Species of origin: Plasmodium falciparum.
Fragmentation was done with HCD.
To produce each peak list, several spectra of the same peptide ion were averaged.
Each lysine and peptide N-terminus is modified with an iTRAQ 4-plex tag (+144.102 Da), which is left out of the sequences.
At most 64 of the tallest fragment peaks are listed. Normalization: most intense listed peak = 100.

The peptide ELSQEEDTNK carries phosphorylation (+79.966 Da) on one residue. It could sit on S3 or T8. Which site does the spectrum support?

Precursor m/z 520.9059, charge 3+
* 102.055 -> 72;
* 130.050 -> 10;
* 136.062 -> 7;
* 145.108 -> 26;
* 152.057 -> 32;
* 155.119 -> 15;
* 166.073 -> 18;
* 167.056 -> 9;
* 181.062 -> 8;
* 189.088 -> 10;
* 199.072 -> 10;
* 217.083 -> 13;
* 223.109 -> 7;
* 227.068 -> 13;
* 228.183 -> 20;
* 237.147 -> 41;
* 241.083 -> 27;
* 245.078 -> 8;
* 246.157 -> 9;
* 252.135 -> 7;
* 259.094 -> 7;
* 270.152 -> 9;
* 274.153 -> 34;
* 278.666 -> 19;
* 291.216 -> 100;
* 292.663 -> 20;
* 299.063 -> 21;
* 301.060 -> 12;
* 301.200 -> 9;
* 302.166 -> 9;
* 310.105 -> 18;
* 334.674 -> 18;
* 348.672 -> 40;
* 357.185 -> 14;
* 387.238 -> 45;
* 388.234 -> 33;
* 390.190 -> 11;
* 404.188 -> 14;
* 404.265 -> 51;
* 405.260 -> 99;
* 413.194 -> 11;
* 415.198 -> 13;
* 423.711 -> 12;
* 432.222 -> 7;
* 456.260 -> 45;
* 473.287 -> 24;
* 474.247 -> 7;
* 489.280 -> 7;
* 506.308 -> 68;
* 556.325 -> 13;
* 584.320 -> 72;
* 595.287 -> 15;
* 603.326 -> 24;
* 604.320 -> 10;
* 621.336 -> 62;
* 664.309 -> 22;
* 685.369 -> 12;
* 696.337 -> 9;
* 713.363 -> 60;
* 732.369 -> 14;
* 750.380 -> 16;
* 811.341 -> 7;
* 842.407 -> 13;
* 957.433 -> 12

The site turns out to be S3: ELS[Phospho]QEEDTNK. There is a fit between y3 at 506.308, y4 at 621.336 and y5 at 750.380 and S3, and none between y3 at 506.308, y4 at 621.336 and y5 at 750.380 and T8.

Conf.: 99%
Matched peaks:
y1	291.216
y2	405.260
y3	506.308
y4	621.336
y5	750.380
b1	274.153
b2	387.238
b5	811.341
y2-NH3	388.234
y3-NH3	489.280
y4-H2O	603.326
y4-H2O 2+	302.166
y5-H2O	732.369
b3-H3PO4	456.260
b4-H3PO4	584.320
b5-H3PO4	713.363
b6-H3PO4	842.407
b7-H3PO4	957.433
a1	246.157
internal-DT-CO	189.088
internal-DT-H2O	199.072
internal-DT	217.083
internal-ED-H2O	227.068
internal-EE-H2O	241.083
internal-ED	245.078
internal-EE	259.094
imm E	102.055
tag ion	145.108
y4-H2O M+1	604.320